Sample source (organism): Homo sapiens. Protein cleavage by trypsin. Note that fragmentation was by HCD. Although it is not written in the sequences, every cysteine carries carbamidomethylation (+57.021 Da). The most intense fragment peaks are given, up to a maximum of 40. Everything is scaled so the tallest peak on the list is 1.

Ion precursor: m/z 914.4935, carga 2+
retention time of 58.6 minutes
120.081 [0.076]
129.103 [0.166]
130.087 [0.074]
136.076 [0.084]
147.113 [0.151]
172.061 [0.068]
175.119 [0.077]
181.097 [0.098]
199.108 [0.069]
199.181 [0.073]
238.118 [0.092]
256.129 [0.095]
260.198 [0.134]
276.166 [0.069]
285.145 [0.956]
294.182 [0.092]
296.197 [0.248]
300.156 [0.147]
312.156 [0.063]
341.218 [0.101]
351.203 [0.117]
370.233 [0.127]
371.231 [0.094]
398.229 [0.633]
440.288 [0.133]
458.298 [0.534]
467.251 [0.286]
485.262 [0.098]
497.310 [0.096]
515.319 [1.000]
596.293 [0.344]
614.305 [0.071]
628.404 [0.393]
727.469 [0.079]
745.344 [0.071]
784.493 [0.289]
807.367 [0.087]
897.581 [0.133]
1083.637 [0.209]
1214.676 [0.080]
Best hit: [+42.0106]-EIISEMGELGVLGPTIK
Confidence in the match: 0.99
Could also be: none found
Modifications: acetylation on the N-terminus
Molecular formula: C81H138N18O27S
Monoisotopic mass: 1826.9700 Da
Precursor mass error: +1.4 ppm
Share of listed intensity explained: 85%
Source protein: Glutaryl-CoA dehydrogenase, mitochondrial (GCDH, Q92947)
Location: 95-111
Precursor neutral mass: 1826.972 Da
Order not shown by the fragments: G7-E8, P14-T15
Ion assignments: 129.103 is y1-H2O, 130.087 is y1-NH3, 147.113 is y1, 172.061 is b1, 181.097 is int PT-H2O, 199.108 is int PT, 238.118 is int GPT-H2O, 256.129 is int GPT, 260.198 is y2, 285.145 is b2, 300.156 is int GEL, 370.233 is a3, 398.229 is b3, 440.288 is y4-H2O, 458.298 is y4, 467.251 is b4-H2O, 485.262 is b4, 497.310 is y5-H2O, 515.319 is y5, 596.293 is b5-H2O, 614.305 is b5, 628.404 is y6, 727.469 is y7, 745.344 is b6, 784.493 is y8, 897.581 is y9, 1083.637 is y11, 1214.676 is y12